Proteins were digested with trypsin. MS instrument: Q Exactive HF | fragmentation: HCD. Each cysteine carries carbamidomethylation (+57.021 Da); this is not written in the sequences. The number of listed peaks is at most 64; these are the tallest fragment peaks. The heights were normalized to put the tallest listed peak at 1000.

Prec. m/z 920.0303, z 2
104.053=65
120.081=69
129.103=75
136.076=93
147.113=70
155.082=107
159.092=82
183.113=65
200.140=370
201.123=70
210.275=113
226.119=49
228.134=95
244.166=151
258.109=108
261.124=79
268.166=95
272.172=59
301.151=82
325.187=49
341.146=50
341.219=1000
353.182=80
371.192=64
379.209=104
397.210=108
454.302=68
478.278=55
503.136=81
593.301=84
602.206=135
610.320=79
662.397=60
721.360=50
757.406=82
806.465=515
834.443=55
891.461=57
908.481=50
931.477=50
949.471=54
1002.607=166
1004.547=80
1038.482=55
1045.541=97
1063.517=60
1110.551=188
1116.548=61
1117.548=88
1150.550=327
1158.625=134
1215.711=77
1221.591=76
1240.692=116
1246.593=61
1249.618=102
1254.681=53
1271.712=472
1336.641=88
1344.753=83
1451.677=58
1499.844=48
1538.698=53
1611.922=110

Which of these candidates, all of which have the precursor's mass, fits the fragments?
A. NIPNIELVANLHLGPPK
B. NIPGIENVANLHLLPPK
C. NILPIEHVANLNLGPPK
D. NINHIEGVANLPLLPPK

Option B, NIPGIENVANLHLLPPK. Matches (b and y ions) = 7 for A, 12 for B, 6 for C and 8 for D.

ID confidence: confident, 99%
Peak labels: y1+ 147.113 | y2+ 244.166 | y3+ 341.219 | y4+ 454.302 | y9+ 1002.607 | y11+ 1215.711 | y12+ 1344.753 | y15+ 1611.922 | y15++ 806.465 | b2+ 228.134 | b3+ 325.187 | b9+ 908.481 | y1-H2O+ 129.103 | b9-NH3+ 891.461 | a2+ 200.140 | int(IPG) 268.166 | int(PGIE) 397.210 | int(NLHL) 478.278 | int(PGIENV) 610.320